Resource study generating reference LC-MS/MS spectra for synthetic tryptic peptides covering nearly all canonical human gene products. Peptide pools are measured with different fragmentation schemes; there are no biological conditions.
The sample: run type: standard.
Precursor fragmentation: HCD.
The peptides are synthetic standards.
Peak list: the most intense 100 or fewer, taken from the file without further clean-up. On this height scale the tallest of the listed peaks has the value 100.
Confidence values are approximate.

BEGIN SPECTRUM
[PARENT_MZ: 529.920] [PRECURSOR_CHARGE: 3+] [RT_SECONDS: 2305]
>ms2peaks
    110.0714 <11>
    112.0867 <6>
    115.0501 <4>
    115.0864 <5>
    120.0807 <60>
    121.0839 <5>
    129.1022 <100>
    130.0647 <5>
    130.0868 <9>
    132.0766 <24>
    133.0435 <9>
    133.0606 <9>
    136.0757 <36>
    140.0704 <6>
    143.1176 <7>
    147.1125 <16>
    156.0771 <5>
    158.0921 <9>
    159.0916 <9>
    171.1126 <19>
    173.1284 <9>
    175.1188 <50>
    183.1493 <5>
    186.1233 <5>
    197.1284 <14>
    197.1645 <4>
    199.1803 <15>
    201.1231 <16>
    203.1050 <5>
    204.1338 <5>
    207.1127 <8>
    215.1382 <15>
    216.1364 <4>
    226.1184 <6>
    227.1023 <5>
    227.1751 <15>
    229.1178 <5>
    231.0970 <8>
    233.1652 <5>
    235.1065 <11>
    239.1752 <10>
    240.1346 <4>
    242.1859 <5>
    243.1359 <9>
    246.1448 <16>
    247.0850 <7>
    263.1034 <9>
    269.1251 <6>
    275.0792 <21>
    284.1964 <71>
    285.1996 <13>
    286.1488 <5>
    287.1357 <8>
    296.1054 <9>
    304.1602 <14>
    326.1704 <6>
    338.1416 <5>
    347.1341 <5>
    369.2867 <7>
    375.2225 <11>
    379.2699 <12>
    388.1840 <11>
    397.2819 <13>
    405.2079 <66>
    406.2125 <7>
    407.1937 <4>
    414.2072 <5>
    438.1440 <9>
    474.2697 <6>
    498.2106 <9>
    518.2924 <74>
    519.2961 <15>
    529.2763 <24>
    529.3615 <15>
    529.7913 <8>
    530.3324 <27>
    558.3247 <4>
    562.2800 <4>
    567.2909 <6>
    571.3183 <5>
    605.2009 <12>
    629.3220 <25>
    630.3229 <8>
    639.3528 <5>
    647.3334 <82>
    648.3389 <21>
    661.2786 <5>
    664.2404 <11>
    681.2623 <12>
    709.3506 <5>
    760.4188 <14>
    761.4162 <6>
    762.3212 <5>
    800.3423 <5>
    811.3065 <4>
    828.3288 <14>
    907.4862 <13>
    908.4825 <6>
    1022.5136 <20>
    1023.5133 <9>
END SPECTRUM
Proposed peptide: NC(cam)YKDFLEITER
How sure: 99%
Also possible: nothing close
Modified residues: carbamidomethylation on C2
Theoretical neutral mass: 1586.7399 Da
Bonds covered: 10 of 11
Neutral mass: 1586.738 Da
Ion assignments: 112.0867 [immonium R-NH3], 120.0807 [immonium F], 121.0839 [immonium F 13C], 133.0435 [immonium C(cam)], 136.0757 [immonium Y], 158.0921 [y1-NH3], 175.1188 [y1], 197.1284 [int IT-H2O], 203.1050 [y3 2+], 215.1382 [int IT], 231.0970 [int TE], 235.1065 [int DF-CO], 247.0850 [a2], 263.1034 [int DF], 275.0792 [b2], 286.1488 [y2-H2O], 287.1357 [y2-NH3], 304.1602 [y2], 388.1840 [y3-NH3], 405.2079 [y3], 406.2125 [y3 13C], 407.1937 [int YKD], 438.1440 [b3], 518.2924 [y4], 519.2961 [y4 13C], 567.2909 [y9-NH3 2+], 629.3220 [y5-H2O], 630.3229 [y5-H2O 13C], 647.3334 [y5], 648.3389 [y5 13C], 664.2404 [b5-NH3], 681.2623 [b5], 760.4188 [y6], 761.4162 [y6 13C], 800.3423 [a6], 811.3065 [b6-NH3], 828.3288 [b6], 907.4862 [y7], 908.4825 [y7 13C], 1022.5136 [y8], 1023.5133 [y8 13C]